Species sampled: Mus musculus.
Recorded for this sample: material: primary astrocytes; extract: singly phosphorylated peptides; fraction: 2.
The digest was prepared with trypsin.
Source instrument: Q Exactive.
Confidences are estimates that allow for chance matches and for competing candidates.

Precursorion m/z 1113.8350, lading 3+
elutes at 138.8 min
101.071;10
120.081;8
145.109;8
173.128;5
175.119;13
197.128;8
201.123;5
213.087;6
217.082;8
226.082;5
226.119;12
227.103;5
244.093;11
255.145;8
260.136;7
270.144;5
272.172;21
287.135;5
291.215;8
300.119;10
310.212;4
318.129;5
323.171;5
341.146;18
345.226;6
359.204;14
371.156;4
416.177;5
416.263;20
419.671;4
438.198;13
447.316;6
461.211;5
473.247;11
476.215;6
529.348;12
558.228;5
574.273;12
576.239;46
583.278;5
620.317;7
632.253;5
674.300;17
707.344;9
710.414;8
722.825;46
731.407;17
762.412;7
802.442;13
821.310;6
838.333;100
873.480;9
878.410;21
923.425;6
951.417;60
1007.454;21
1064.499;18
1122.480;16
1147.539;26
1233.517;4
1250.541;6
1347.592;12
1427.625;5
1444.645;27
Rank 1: [+144.1021]-DNSDFDLLTVSETANEPPQDEGNSFNSPR (high)
Mods: an iTRAQ 4-plex tag on the N-terminus | Monoisotopic mass: 3338.4933 Da | Mass error: -3.0 ppm | Explained intensity: 80% | Neutral mass: 3338.483 Da
Interpreted peaks:
ion	m/z
y1	175.12
y2	272.17
y3	359.20
y4	473.25
y5	620.32
y6	707.34
y8	878.41
y9	1007.45
y10	1122.48
y11	1250.54
y12	1347.59
y12++	674.30
y13	1444.65
y13++	722.83
b1	260.14
b3	461.21
b4	576.24
b6	838.33
b7	951.42
b8	1064.50
y2-NH3	255.15
y11-NH3	1233.52
y13-NH3	1427.63
b4-H2O	558.23
b6-NH3	821.31
b9-H2O	1147.54
a7	923.43
TV-CO internal	173.13
TV internal	201.12
SE internal	217.08
NE-H2O internal	226.08
PQ internal	226.12
EP internal	227.10
NE internal	244.09
TAN internal	287.14
SET-H2O internal	300.12
SET internal	318.13
PPQ internal	323.17
NEP internal	341.15
ETAN internal	416.18
NEPP internal	438.20
Imm-Q	101.07
Imm-F	120.08
intact tag	145.11